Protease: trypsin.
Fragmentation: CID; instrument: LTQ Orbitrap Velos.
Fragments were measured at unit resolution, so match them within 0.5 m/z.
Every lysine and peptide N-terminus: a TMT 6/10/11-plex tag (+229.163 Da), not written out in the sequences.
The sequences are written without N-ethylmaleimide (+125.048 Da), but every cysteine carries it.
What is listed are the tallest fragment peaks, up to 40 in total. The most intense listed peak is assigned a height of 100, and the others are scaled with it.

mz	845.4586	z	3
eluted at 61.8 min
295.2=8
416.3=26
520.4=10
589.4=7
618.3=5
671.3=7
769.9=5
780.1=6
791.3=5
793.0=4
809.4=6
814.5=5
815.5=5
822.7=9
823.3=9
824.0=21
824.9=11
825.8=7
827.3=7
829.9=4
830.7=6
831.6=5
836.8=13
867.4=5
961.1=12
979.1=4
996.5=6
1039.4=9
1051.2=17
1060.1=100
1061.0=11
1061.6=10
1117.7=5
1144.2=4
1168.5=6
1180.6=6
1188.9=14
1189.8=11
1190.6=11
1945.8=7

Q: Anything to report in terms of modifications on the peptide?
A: No modifications to list.

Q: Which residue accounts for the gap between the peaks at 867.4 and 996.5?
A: The difference is 129.1, which corresponds to glutamate (E), residue mass 129.0.

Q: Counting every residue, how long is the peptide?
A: 20 amino acid residues.

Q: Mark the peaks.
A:
589.4 y3
295.2 y3++
1039.4 y7
520.4 y7++
1168.5 y8
769.9 y12++
961.1 y16++
1060.1 y18++
1117.7 y19++
416.3 b2
671.3 b5
867.4 b7
996.5 b8
1945.8 b17
1180.6 b19++
1051.2 y18-H2O++
618.3 b11-H2O++

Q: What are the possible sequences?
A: ADPTGPVEGTVIESFTDKGR
P(correct): 0.99